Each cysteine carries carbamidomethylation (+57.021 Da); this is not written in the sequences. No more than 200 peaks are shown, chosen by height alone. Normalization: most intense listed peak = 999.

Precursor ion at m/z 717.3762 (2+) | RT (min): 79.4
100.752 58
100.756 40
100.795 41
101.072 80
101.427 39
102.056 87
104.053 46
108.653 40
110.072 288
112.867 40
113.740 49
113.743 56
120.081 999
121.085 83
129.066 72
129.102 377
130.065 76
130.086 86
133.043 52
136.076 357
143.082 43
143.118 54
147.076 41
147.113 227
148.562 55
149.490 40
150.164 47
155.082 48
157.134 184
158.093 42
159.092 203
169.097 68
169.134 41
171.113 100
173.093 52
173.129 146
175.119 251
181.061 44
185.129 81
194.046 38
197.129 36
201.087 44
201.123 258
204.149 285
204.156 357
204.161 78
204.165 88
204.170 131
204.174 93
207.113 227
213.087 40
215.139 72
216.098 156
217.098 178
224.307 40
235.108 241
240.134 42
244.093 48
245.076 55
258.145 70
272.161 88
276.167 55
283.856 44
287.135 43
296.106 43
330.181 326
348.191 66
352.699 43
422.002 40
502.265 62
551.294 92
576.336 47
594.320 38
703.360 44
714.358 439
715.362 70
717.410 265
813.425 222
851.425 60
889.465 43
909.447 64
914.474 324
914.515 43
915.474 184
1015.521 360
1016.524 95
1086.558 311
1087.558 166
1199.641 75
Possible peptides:
  FSLATTVYFQTR	0.99
Calculated monoisotopic mass: 1432.7351 Da | Share of listed intensity explained: 56% | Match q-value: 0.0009
Labelled peaks:
* 101.072 = imm(Q)
* 120.081 = imm(F)
* 121.085 = imm(F) isotope
* 136.076 = imm(Y)
* 155.082 = AT-H2O internal
* 157.134 = LA-CO internal
* 158.093 = y(1)-NH3
* 173.093 = AT internal
* 173.129 = SL-CO internal
* 175.119 = y(1)
* 185.129 = LA internal
* 201.123 = SL internal
* 207.113 = a(2)
* 217.098 = b(2)-H2O
* 235.108 = b(2)
* 272.161 = SLA internal
* 276.167 = y(2)
* 330.181 = b(3)-H2O
* 348.191 = b(3)
* 502.265 = b(5)-H2O
* 551.294 = y(4)
* 714.358 = y(5)
* 715.362 = y(5) isotope
* 813.425 = y(6)
* 914.474 = y(7)
* 915.474 = y(7) isotope
* 1015.521 = y(8)
* 1016.524 = y(8) isotope
* 1086.558 = y(9)
* 1087.558 = y(9) isotope
* 1199.641 = y(10)

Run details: Cleavage enzyme: trypsin. The instrument in this experiment was Q Exactive.